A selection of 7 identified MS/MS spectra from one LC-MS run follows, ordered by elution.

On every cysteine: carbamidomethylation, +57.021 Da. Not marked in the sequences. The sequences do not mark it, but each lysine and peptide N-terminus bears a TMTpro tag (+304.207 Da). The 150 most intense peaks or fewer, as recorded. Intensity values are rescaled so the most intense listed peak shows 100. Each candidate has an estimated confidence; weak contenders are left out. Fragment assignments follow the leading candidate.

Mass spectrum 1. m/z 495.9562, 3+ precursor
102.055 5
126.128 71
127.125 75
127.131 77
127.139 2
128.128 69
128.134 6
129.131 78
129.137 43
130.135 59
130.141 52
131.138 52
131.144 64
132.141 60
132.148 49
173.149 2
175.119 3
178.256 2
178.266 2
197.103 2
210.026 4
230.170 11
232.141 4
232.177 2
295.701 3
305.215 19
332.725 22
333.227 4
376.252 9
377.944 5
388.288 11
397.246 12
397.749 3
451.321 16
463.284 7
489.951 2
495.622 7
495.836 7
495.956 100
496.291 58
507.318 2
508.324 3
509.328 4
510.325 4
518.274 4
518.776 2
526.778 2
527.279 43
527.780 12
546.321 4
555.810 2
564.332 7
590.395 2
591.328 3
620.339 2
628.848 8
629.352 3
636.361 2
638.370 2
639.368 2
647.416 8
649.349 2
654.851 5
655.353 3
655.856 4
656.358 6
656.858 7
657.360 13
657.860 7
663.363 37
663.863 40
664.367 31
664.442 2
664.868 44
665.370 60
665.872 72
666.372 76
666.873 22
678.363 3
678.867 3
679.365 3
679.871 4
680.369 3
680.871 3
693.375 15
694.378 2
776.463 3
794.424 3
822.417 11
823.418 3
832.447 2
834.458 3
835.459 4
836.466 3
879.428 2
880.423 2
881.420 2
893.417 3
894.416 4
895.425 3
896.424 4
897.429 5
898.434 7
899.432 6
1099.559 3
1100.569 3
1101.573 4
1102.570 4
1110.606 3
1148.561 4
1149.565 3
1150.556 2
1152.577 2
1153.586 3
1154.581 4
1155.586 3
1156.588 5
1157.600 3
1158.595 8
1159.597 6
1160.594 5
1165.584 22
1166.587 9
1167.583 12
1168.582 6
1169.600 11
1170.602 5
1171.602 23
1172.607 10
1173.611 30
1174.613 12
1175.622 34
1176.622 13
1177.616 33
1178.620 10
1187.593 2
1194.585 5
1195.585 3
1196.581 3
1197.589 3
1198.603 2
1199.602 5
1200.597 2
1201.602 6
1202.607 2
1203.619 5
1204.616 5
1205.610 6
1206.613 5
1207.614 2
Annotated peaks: 451.321 y1 +K, 664.442 y3 +GR, 332.725 y3++, 397.246 y4++ +E, 1110.606 y7 +STE, 555.810 y7++, 376.252 b1 +A, 463.284 b2 +S, 564.332 b3 +T, 693.375 b4 +E, 822.417 b5 +E, 518.274 b7++ +GR, 590.395 y2-NH3, 295.701 y2-NH3++, 647.416 y3-NH3, 776.463 y4-NH3, 546.321 b3-H2O, 794.424 a5, 489.951 parent-H2O+++, 495.956 parent+++, 102.055 imm. E, 305.215 whole tag, 126.128 reporter ion, 127.125 reporter ion, 127.131 reporter ion, 127.139 reporter ion, 128.128 reporter ion, 128.134 reporter ion, 129.131 reporter ion, 129.137 reporter ion, 130.135 reporter ion, 130.141 reporter ion, 131.138 reporter ion, 131.144 reporter ion, 132.141 reporter ion, 132.148 reporter ion, 333.227 y3++ 13C, 397.749 y4++ 13C, 496.291 parent+++ 13C, 518.776 b7++ 13C, 694.378 b4 13C, 823.418 b5 13C
Best match: ASTEEGRK, probability 90%
Share of listed intensity explained: 52%
Species: Mus musculus

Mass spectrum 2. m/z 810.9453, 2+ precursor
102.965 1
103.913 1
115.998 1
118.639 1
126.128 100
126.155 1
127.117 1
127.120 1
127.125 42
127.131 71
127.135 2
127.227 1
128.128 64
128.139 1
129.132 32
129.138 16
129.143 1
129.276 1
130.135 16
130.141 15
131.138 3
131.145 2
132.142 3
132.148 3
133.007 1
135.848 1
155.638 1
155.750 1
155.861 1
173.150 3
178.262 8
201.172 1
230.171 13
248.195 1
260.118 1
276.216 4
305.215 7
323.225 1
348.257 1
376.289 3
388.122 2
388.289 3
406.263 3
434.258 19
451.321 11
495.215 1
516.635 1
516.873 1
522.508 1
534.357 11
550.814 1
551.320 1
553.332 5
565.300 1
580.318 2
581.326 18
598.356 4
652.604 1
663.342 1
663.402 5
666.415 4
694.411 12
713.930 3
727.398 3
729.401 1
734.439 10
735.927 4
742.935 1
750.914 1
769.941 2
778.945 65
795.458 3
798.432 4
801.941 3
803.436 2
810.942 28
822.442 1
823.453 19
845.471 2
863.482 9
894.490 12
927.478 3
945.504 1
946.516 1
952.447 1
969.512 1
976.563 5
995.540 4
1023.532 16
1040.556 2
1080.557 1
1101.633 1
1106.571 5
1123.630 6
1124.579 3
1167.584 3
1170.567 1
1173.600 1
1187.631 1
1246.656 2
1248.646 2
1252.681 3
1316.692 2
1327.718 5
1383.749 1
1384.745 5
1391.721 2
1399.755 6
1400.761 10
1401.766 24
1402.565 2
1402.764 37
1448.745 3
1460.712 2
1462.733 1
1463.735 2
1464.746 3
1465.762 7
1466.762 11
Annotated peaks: 451.321 y1 +K, 598.356 y2 +M[Oxidation], 727.398 y3 +E, 798.432 y4 +A, 927.478 y5 +E, 1040.556 y6 +I, 1187.631 y7 +F, 434.258 b1 +E, 581.326 b2 +F, 694.411 b3 +I, 823.453 b4 +E, 894.490 b5 +A, 1023.532 b6 +E, 1170.567 b7 +M[Oxidation], 534.357 y2-CH4SO, 663.402 y3-CH4SO, 734.439 y4-CH4SO, 863.482 y5-CH4SO, 976.563 y6-CH4SO, 1123.630 y7-CH4SO, 1106.571 b7-CH4SO, 406.263 a1, 553.332 a2, 666.415 a3, 795.458 a4, 995.540 a6, 778.945 parent-CH4SO++, 801.941 parent-H2O++, 810.942 parent++, 305.215 whole tag, 126.128 reporter ion, 127.120 reporter ion, 127.125 reporter ion, 127.131 reporter ion, 127.135 reporter ion, 128.128 reporter ion, 128.139 reporter ion, 129.132 reporter ion, 129.138 reporter ion, 129.143 reporter ion, 130.135 reporter ion, 130.141 reporter ion, 131.138 reporter ion, 131.145 reporter ion, 132.142 reporter ion, 132.148 reporter ion
Best match: EFIEAEM[Oxidation]K, probability 99%
Share of listed intensity explained: 75%
Species: Mus musculus

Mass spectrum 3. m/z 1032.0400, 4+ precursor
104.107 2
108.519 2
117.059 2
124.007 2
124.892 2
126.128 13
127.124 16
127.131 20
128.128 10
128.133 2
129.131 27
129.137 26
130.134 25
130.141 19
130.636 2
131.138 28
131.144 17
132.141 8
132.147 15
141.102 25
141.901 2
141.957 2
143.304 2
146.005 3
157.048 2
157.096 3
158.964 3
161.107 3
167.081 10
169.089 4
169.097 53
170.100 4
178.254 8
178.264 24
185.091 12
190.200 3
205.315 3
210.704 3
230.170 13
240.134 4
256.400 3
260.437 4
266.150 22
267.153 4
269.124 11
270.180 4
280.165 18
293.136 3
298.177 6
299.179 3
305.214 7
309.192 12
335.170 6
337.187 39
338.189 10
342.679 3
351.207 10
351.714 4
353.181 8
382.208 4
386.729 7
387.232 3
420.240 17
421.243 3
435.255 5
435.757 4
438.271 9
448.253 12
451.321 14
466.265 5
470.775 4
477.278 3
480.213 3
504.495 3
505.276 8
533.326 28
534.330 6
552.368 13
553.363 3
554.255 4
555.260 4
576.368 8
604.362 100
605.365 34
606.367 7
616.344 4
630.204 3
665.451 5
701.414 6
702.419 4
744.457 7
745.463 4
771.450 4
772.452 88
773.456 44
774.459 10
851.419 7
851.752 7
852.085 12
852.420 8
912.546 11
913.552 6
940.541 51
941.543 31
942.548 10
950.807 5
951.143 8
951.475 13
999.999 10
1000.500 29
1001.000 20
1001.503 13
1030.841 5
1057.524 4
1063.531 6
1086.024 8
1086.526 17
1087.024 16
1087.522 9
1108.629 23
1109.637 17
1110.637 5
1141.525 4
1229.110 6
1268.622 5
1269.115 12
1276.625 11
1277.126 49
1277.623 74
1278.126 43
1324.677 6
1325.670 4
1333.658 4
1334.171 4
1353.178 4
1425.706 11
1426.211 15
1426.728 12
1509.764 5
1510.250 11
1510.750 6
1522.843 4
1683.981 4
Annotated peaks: 451.321 y1 +K, 552.368 y2 +T, 665.451 y3 +L, 1324.677 y9, 999.999 y15++, 1086.024 y17++ +GD, 1276.625 y21++, 851.419 y21+++, 420.240 b1 +D, 533.326 b2 +L, 604.362 b3 +A, 701.414 b4 +P, 772.452 b5 +A, 940.541 b7 +PA, 1108.629 b9 +PA, 576.368 a3, 744.457 a5, 912.546 a7, 240.134 internal-APA, 266.150 internal-PAP, 269.124 internal-PGN, 280.165 internal-PSL-H2O, 298.177 internal-PSL, 337.187 internal-APAP, 353.181 internal-PAPS, 382.208 internal-LPGN, 466.265 internal-PAPSL, 505.276 internal-PAPAPA, 554.255 internal-PGNLGD, 305.214 whole tag, 126.128 reporter ion, 127.124 reporter ion, 127.131 reporter ion, 128.128 reporter ion, 128.133 reporter ion, 129.131 reporter ion, 129.137 reporter ion, 130.134 reporter ion, 130.141 reporter ion, 131.138 reporter ion, 131.144 reporter ion, 132.141 reporter ion, 132.147 reporter ion, 267.153 internal-PAP 13C, 299.179 internal-PSL 13C, 338.189 internal-APAP 13C, 421.243 b1 13C, 534.330 b2 13C, 605.365 b3 13C, 606.367 b3 13C2, 702.419 b4 13C, 745.463 a5 13C, 773.456 b5 13C, 774.459 b5 13C2, 851.752 y21+++ 13C, 852.085 y21+++ 13C2, 852.420 y21+++ 13C3, 913.552 a7 13C, 941.543 b7 13C, 942.548 b7 13C2, 1086.526 y17++ 13C, 1087.024 y17++ 13C2, 1087.522 y17++ 13C3, 1109.637 b9 13C, 1110.637 b9 13C2, 1325.670 y9 13C
Best match: DLAPAPAPAPAPSLPGNLGDGTLSCRPECSGELTK, probability 90%
Share of listed intensity explained: 60%
Species: Mus musculus

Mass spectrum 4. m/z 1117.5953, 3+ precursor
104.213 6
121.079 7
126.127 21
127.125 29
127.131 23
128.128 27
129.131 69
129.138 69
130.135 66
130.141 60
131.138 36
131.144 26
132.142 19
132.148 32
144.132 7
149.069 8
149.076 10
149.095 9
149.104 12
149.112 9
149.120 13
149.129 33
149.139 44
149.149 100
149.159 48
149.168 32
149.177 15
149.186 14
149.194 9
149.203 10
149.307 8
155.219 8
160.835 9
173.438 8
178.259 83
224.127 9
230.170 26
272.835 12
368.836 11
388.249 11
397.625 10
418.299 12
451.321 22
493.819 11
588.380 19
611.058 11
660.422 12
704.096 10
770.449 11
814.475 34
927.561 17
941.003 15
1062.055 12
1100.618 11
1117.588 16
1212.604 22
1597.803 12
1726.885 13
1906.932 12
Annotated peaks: 451.321 y1 +K, 588.380 y2 +H, 814.475 y4 +PE, 927.561 y5 +L, 418.299 b1 +L, 660.422 b3 +LE, 941.003 b10++, 1062.055 b12++ +IE, 1212.604 b15++ +EGD, 1117.588 parent+++, 126.127 reporter ion, 127.125 reporter ion, 127.131 reporter ion, 128.128 reporter ion, 129.131 reporter ion, 129.138 reporter ion, 130.135 reporter ion, 130.141 reporter ion, 131.138 reporter ion, 131.144 reporter ion, 132.142 reporter ion, 132.148 reporter ion
Best match: LLEQWEKDDDIEEGDLPEHK, probability 90%
Share of listed intensity explained: 49%
Species: Mus musculus

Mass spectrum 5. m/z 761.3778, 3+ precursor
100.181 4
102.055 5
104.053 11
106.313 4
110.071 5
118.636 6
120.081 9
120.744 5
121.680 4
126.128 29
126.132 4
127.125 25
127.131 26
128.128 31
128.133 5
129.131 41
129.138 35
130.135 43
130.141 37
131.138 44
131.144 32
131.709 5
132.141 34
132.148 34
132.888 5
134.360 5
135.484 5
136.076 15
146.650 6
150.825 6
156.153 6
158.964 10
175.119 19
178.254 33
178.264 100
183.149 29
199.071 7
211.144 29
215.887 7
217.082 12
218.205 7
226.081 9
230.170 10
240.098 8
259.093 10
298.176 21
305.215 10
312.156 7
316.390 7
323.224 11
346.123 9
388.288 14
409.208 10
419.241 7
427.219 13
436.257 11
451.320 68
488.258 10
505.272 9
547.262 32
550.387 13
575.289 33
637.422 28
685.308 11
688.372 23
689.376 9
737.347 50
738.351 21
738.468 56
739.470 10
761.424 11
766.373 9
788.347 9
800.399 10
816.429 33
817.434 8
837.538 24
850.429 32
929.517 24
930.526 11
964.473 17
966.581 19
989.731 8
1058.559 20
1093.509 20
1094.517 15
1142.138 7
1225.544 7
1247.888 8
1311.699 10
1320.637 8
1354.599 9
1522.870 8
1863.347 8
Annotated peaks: 175.119 y1 +R, 488.258 y4 +QAN, 575.289 y5 +S, 688.372 y6 +L, 816.429 y7 +Q, 929.517 y8 +I, 1058.559 y9 +E, 436.257 b1 +M, 737.347 b4 +EGD, 850.429 b5 +L, 964.473 b6 +N, 1093.509 b7 +E, 102.055 imm. E, 104.053 imm. M, 305.215 whole tag, 126.128 reporter ion, 126.132 reporter ion, 127.125 reporter ion, 127.131 reporter ion, 128.128 reporter ion, 128.133 reporter ion, 129.131 reporter ion, 129.138 reporter ion, 130.135 reporter ion, 130.141 reporter ion, 131.138 reporter ion, 131.144 reporter ion, 132.141 reporter ion, 132.148 reporter ion, 689.376 y6 13C, 738.351 b4 13C, 817.434 y7 13C, 930.526 y8 13C, 1094.517 b7 13C
Best match: MEGDLNEMEIQLSQANR, probability 99%
Share of listed intensity explained: 49%

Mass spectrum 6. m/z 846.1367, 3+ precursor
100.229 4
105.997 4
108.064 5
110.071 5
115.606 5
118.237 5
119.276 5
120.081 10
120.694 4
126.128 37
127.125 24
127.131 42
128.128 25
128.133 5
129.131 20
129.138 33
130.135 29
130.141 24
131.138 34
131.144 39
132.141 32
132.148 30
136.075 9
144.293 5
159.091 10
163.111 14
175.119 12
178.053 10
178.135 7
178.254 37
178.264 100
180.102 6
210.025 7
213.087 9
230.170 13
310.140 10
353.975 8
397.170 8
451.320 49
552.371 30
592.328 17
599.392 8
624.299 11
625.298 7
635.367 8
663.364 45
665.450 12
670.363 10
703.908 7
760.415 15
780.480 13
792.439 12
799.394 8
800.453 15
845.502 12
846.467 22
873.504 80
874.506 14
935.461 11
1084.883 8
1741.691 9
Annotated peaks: 451.320 y1 +K, 552.371 y2 +T, 665.450 y3 +I, 780.480 y4 +D, 592.328 b3 +ASE, 663.364 b4 +A, 760.415 b5 +P, 873.504 b6 +L, 635.367 a4, 845.502 a6, 310.140 internal-PPD, 397.170 internal-PPDS, 624.299 internal-PPDSLN, 126.128 reporter ion, 127.125 reporter ion, 127.131 reporter ion, 128.128 reporter ion, 128.133 reporter ion, 129.131 reporter ion, 129.138 reporter ion, 130.135 reporter ion, 130.141 reporter ion, 131.138 reporter ion, 131.144 reporter ion, 132.141 reporter ion, 132.148 reporter ion, 625.298 internal-PPDSLN 13C, 874.506 b6 13C
Best match: ASEAPLPPDSLNIM[Oxidation]DITK, probability 90%
Share of listed intensity explained: 64%
Species: Mus musculus

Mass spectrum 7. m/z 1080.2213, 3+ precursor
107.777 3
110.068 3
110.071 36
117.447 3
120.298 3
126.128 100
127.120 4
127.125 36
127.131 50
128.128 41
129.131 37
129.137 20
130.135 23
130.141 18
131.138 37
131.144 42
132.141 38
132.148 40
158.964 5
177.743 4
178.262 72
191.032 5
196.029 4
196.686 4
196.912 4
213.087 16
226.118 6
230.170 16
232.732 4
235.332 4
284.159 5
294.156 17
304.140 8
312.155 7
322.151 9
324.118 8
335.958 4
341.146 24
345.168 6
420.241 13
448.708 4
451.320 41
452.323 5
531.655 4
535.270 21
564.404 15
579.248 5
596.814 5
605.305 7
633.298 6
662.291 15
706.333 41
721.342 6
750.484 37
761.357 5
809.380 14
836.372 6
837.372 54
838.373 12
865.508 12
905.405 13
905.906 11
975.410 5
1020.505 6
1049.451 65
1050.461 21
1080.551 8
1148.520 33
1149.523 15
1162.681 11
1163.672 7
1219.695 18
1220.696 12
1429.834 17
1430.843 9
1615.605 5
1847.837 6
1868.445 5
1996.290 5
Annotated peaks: 451.320 y1 +K, 564.404 y2 +L, 750.484 y3 +W, 865.508 y4 +D, 1162.681 y7 +PSL, 1219.695 y8 +G, 1429.834 y10 +PL, 420.241 b1 +D, 535.270 b2 +D, 706.333 b4 +GN, 837.372 b5 +M, 1049.451 b7 +PD, 1148.520 b8 +V, 905.405 b14++, 809.380 a5, 213.087 internal-PD, 226.118 internal-PQ, 284.159 internal-VPS, 304.140 internal-PSH-H2O, 312.155 internal-PDV, 322.151 internal-PSH, 341.146 internal-PQD, 633.298 internal-PDVPSH, 662.291 internal-PSHPQD, 110.071 imm. H, 126.128 reporter ion, 127.120 reporter ion, 127.125 reporter ion, 127.131 reporter ion, 128.128 reporter ion, 129.131 reporter ion, 129.137 reporter ion, 130.135 reporter ion, 130.141 reporter ion, 131.138 reporter ion, 131.144 reporter ion, 132.141 reporter ion, 132.148 reporter ion, 452.323 y1 13C, 838.373 b5 13C, 905.906 b14++ 13C, 1050.461 b7 13C, 1149.523 b8 13C, 1220.696 y8 13C, 1430.843 y10 13C
Best match: DDGNMPDVPSHPQDPLGPSLDWLK, probability 99%
Share of listed intensity explained: 81%
Species: Mus musculus

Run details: The sample was obtained from Mus musculus. The sample: material: heart. Enzyme: trypsin. Precursors were fragmented using HCD; instrument: Orbitrap Fusion Lumos.